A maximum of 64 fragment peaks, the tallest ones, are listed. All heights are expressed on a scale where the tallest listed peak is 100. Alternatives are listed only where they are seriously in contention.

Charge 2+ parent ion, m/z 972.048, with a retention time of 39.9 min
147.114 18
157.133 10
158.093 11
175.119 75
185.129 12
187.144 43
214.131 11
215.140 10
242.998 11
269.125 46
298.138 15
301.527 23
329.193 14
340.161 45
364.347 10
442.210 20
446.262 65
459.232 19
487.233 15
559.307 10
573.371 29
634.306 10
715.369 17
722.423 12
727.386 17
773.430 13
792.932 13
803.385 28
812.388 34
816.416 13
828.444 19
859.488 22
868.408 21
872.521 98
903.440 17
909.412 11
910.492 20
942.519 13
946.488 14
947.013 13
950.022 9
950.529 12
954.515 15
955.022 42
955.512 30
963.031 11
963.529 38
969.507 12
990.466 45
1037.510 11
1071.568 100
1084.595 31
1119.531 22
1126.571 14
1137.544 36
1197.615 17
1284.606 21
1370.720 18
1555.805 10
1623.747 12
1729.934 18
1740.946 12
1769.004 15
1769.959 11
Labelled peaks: 175.119 [y1 +R]; 573.371 [y5]; 872.521 [y8 +LGE]; 1084.595 [y10 +PD]; 1729.934 [y16]; 214.131 [b1 +(+57.02)-R]; 722.423 [b6]; 859.488 [b7 +H]; 1071.568 [b9 +PD]; 1370.720 [b12 +LGE]; 792.932 [b14++ +TI]; 828.444 [b15++ +A]; 158.093 [y1-NH3]; 727.386 [b13-H2O++]; 963.031 [precursor-H2O++]; 963.529 [precursor-NH3++]
Peptide: (+57.02)-RPVVVNHPDLGETIAIR 0.65
Neutral mass: 1942.081 Da

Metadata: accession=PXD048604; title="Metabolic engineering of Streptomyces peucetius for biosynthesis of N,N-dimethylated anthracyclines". Sample species: Streptomyces peucetius subsp. caesius. The enzyme used for digestion was trypsin. Fragmentation: HCD; instrument: Q Exactive HF.